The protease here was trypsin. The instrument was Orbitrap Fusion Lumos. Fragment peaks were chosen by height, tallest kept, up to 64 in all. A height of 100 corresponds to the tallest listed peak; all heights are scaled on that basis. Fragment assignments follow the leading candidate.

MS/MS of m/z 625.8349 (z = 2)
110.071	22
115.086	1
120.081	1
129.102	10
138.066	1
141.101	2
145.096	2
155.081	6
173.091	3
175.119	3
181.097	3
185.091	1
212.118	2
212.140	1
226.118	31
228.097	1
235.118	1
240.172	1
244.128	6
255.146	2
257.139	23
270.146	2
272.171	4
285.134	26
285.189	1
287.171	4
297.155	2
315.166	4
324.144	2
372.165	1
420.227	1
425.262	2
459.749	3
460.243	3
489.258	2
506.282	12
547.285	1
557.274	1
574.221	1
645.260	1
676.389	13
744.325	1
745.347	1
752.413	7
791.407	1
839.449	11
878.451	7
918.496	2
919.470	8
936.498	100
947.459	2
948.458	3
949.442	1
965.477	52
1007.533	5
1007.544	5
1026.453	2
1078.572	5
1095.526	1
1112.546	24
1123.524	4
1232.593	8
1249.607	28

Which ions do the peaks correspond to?
175.119 [y1 +R], 425.262 [y3 +HL], 752.413 [y7], 839.449 [y8 +S], 420.227 [y8^2], 936.498 [y9 +P], 1007.533 [y10 +A], 1078.572 [y11 +A], 173.091 [b2 +AT], 244.128 [b3 +A], 315.166 [b4 +A], 918.496 [y9-18], 919.470 [y9-17], 459.749 [y9-18^2], 460.243 [y9-17^2], 155.081 [b2-18], 226.118 [b3-18], 297.155 [b4-18], 145.096 [a2], 287.171 [a4], 185.091 [internal PS], 110.071 [immonium H]

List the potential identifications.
{"ATAAPSGNGVHLR": "near certain"}
Looks chimeric with: HFSSDAVPHPR (2+, m/z 625.31): 272.171 [y2], 285.134 [b2], 372.165 [b3], 506.282 [y4], 574.221 [b5], 645.260 [b6], 676.389 [y6], 744.325 [b7], 878.451 [y8], 965.477 [y9], 1112.546 [y10]